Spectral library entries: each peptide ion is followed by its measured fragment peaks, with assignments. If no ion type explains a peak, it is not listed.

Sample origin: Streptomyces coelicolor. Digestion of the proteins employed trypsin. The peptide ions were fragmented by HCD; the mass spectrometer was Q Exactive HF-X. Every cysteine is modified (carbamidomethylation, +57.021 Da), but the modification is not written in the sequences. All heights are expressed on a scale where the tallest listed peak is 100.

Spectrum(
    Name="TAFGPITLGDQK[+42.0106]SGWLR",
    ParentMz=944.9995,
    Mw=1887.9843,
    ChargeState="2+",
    mzs=[120.081, 126.091, 145.097, 155.082, 159.092, 173.092, 175.119, 183.149, 187.144, 211.144, 215.138, 268.165, 288.203, 294.181, 302.150, 312.191, 369.213, 531.304, 569.310, 618.338, 756.911, 757.414, 788.443, 916.501, 1031.527, 1088.548, 1201.633, 1302.682, 1512.825, 1569.841],
    intensities=[46, 14, 16, 22, 8, 24, 28, 48, 8, 13, 8, 14, 13, 13, 13, 13, 11, 15, 7, 22, 10, 13, 12, 34, 16, 100, 45, 57, 15, 10],
    label=["Imm-F", "Imm-K(ac)-NH3", "a2", "b2-H2O", "Imm-W", "b2", "y1", "internal PI-CO", "internal IT-CO", "internal PI", "internal IT", "internal GPI", "y2", "internal PIT-H2O", "b3-H2O", "internal PIT", "internal GPIT", "y4", "b6-H2O", "y5", "y13 2+", "y13 2+ isotope", "y6", "y7", "y8", "y9", "y10", "y11", "y13", "y14"]
)
Chance of being right: 0.99

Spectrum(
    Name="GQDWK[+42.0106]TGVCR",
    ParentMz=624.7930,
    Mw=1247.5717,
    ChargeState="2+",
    mzs=[126.091, 131.082, 141.066, 143.118, 158.093, 159.077, 159.092, 169.061, 175.119, 186.087, 244.092, 284.086, 301.114, 318.122, 335.149, 434.217, 472.221, 491.240, 592.287, 762.392, 948.474, 1063.498],
    intensities=[46, 19, 18, 9, 14, 19, 24, 29, 56, 38, 9, 15, 28, 7, 17, 6, 6, 49, 100, 75, 38, 50],
    label=["Imm-K(ac)-NH3", "internal TG-CO", "internal TG-H2O", "Imm-K(ac)", "a2", "internal TG", "Imm-W", "b2-NH3", "y1", "b2", "internal QD", "b3-NH3", "b3", "y2-NH3", "y2", "y3", "internal DWK[+42.0106]", "y4", "y5", "y6", "y7", "y8"]
)
Chance of being right: 0.99